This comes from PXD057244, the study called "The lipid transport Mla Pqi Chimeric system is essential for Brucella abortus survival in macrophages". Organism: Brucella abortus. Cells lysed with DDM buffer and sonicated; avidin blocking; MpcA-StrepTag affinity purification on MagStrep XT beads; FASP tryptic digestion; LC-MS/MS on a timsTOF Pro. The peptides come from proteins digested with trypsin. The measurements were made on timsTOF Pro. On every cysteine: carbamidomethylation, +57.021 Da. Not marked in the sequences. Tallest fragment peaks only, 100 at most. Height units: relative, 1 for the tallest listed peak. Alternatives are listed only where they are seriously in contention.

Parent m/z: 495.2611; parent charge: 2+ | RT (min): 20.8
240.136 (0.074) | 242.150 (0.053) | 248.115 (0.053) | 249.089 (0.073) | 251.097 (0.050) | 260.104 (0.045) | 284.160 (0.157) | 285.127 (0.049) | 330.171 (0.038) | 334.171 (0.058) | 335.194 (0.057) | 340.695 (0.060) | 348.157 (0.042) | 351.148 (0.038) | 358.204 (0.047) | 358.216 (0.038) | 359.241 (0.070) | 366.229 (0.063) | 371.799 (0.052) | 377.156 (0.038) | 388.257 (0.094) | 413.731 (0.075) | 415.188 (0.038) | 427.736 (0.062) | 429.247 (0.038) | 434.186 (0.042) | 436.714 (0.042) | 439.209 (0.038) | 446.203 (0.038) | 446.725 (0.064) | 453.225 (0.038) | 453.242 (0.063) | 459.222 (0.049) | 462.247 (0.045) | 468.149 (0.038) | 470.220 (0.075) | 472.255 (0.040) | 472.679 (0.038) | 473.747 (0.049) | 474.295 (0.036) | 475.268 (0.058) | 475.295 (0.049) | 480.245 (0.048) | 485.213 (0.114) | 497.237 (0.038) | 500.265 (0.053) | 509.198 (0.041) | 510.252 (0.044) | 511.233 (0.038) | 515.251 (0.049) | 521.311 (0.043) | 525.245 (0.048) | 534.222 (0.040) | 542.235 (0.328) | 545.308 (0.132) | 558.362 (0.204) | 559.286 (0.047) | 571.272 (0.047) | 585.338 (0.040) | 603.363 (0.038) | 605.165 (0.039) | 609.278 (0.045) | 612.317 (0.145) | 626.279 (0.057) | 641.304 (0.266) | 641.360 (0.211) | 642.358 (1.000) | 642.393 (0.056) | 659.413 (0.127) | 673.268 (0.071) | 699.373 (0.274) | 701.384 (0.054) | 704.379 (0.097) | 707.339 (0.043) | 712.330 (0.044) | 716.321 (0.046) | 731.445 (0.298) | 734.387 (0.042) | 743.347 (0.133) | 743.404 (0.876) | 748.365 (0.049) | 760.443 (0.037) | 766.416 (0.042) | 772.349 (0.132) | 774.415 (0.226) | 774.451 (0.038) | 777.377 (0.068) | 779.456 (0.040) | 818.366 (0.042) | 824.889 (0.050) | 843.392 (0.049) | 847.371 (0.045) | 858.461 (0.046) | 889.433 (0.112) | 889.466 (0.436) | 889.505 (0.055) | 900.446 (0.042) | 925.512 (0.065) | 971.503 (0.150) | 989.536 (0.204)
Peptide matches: {"VM[Oxidation]TPADALR": "90%"}
PTMs: oxidation on M2
Monoisotopic mass: 988.5012 Da
Precursor mass error: +6.5 ppm
Intensity explained: 24%
Source protein: Orotidine 5'-phosphate decarboxylase (pyrF, Q57AD4)
Position in protein: 195-203
Observed mass: 988.508 Da
Assignments: 284.160 b3-CH4SO | 348.157 b3 | 359.241 y3 | 436.714 y8-H2O²⁺ | 545.308 y5 | 642.358 y6 | 743.404 y7